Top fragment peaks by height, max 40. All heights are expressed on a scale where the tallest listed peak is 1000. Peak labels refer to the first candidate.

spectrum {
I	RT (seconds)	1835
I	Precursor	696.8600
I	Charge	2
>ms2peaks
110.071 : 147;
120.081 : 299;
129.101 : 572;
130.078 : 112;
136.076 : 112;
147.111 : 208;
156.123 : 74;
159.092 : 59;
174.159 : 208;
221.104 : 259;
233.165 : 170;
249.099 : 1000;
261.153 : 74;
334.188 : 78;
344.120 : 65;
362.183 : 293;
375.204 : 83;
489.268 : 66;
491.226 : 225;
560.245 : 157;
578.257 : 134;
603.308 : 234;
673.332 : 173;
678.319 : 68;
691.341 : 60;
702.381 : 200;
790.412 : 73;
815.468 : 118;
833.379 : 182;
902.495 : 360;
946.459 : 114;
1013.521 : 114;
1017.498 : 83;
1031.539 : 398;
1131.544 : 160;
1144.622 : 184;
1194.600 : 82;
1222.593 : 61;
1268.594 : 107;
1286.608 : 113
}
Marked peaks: [(147.111, "y_1+ +K"), (489.268, "y_4+ +NDI"), (603.308, "y_5+ +N"), (702.381, "y_6+ +V"), (815.468, "y_7+ +L"), (902.495, "y_8+ +S"), (1031.539, "y_9+ +E"), (1144.622, "y_10+ +I"), (249.099, "b_2+ +(-17.03)-QH"), (362.183, "b_3+ +I"), (491.226, "b_4+ +E"), (578.257, "b_5+ +S"), (691.341, "b_6+ +L"), (790.412, "b_7+ +V"), (129.101, "y_1-H2O+"), (1013.521, "y_9-H2O+"), (560.245, "b_5-H2O+"), (673.332, "b_6-H2O+"), (221.104, "a_2+"), (334.188, "a_3+"), (344.120, "int. NND"), (110.071, "Imm-H")]
Rank 1: (-17.03)-QHIESLVNNDIK 0.99
Mods: cyclisation to pyroglutamate on the N-terminus; Calculated monoisotopic mass: 1391.7045 Da; Explained intensity: 70%; Backbone bonds with an ion: 8 of 11; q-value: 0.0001; Observed mass: 1391.705 Da

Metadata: The digesting enzyme was trypsin.